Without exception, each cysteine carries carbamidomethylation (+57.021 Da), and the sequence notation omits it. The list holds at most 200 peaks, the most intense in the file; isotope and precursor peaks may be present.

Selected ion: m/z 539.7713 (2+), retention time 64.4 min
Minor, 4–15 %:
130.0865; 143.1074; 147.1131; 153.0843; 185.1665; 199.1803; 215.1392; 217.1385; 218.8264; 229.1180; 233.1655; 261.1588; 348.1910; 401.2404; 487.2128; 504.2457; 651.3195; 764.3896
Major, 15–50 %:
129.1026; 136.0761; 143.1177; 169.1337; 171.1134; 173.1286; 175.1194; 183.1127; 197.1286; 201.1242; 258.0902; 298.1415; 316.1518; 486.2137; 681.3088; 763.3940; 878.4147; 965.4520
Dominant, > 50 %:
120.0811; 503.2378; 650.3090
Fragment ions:
120.0811  imm F
173.1286  a2
175.1194  y1
183.1127  b2-H2O
201.1242  b2
229.1180  internal DI
233.1655  internal IF-CO
258.0902  internal PC
261.1588  internal IF
298.1415  b3-H2O
316.1518  b3
486.2137  y4-NH3
487.2128  y4-NH3 isotope
503.2378  y4
504.2457  y4 isotope
650.3090  y5
763.3940  y6
878.4147  y7
965.4520  y8
Proposed sequence: LSDIFPCAR, probability 99%
Mods: only the fixed ones
Calculated mass: 1077.5277 Da
Precursor error: +0.3 ppm
Share of listed intensity explained: 64%
Bond coverage: 6 of 8
Protein's organism: Proteus mirabilis
Precursor neutral mass: 1077.528 Da

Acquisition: Species listed for the study: Candida albicans and Proteus mirabilis HI4320. Proteolytic enzyme: trypsin. What were the spectra measured on? Q Exactive HF.